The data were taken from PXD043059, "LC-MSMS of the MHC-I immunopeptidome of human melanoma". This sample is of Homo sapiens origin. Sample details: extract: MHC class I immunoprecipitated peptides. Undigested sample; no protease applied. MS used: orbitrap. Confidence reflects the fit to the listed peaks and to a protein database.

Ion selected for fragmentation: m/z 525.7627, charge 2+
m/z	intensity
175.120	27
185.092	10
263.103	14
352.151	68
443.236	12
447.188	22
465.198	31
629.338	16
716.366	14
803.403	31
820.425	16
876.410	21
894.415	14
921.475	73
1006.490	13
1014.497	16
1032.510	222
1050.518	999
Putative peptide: ETSSSVRER
Confidence: 90%
Other candidates: n/a
PTMs: none; Formula: C40H71N15O18; Theoretical neutral mass: 1049.5102 Da; Precursor mass error: +0.7 ppm; Share of listed intensity explained: 75%; Cleavages seen: 3 of 8; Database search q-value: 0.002; Taxon: Homo sapiens; Order not shown by the fragments: S3-E8
Fragment matches:
175.120: y1
820.425: y7
921.475: y8
876.410: b8
443.236: y3-NH3
629.338: y5-NH3
716.366: y6-NH3
803.403: y7-NH3
1050.518: parent